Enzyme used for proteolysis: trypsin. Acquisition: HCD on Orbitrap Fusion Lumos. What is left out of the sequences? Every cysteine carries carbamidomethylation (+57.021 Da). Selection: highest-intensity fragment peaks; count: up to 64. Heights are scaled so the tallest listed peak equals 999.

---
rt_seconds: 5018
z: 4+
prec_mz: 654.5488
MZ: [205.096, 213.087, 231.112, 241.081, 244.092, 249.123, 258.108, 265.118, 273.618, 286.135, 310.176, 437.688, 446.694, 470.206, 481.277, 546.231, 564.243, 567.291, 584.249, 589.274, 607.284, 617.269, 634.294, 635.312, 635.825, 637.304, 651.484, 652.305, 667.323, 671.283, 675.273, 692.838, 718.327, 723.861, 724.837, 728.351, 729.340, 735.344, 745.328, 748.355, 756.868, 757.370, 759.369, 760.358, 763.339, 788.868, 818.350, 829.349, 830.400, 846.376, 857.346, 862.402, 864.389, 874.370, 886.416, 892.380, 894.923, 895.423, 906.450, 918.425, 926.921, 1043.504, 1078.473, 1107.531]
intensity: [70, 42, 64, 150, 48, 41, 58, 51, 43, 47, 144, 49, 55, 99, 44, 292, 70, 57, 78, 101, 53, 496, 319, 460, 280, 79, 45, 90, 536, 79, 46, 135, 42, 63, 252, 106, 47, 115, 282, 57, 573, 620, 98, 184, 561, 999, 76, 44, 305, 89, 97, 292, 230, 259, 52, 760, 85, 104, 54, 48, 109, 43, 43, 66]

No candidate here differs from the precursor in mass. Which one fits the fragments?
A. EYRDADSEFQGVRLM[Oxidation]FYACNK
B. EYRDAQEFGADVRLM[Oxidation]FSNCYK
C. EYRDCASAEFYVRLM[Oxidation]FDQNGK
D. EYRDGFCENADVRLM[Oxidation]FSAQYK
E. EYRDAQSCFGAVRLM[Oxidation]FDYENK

EYRDAQEFGADVRLM[Oxidation]FSNCYK, choice B.

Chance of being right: 0.99
Ions assigned:
  205.096 int FG
  244.092 int GAD
  258.108 int QE
  265.118 a2
  273.618 b4-H2O(2+)
  310.176 y2
  437.688 b7-H2O(2+)
  446.694 b7(2+)
  470.206 y3
  546.231 b4-H2O
  564.243 b4
  584.249 y4
  617.269 b5-H2O
  667.323 y10(2+)
  671.283 y5
  692.838 y11-CH4SO(2+)
  724.837 y11(2+)
  735.344 a6
  745.328 b6-H2O
  756.868 y13-CH4SO(2+)
  757.370 y13-CH4SO(2+) isotope
  760.358 y12(2+)
  763.339 b6
  788.868 y13(2+)
  818.350 y6
  830.400 y14-CH4SO(2+)
  862.402 y14(2+)
  864.389 a7
  874.370 b7-H2O
  892.380 b7
  894.923 y15-CH4SO(2+)
  895.423 y15-CH4SO(2+) isotope
  926.921 y15(2+)
  1078.473 y8